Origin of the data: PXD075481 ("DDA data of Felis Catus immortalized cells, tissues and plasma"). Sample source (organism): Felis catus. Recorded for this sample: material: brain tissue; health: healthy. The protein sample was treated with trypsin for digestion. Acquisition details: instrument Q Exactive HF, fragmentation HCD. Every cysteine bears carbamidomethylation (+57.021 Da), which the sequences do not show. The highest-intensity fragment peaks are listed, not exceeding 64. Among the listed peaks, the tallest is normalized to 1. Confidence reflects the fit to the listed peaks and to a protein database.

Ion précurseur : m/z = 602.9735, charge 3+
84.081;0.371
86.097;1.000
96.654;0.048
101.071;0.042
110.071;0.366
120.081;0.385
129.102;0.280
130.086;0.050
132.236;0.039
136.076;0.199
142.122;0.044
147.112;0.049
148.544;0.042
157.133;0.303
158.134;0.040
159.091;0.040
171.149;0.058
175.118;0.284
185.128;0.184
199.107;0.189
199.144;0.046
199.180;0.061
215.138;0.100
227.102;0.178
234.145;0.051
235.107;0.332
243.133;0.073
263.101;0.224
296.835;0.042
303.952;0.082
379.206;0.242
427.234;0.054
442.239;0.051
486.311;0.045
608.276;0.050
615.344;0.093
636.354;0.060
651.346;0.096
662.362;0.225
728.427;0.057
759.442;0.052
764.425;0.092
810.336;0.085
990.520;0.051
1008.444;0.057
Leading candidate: KMILEIAPTSDNDFGR
Certainty: confident
PTMs: none
Formula: C78H127N21O26S
Calculated monoisotopic mass: 1805.8982 Da
Matched intensity: 41%
Backbone bonds with an ion: 8 of 15
Protein's organism: Felis catus
Observed mass: 1805.899 Da
Order not fixed by the main ion series: K1-L4, P8-T9, S10-D11, N12-D13, F14-G15
Assignments: 175.118 (y1), 379.206 (y3), 608.276 (y5), 810.336 (y7), 1008.444 (y9), 486.311 (b4), 615.344 (b5), 728.427 (b6), 84.081 (immonium K-NH3), 86.097 (immonium L/I), 120.081 (immonium F)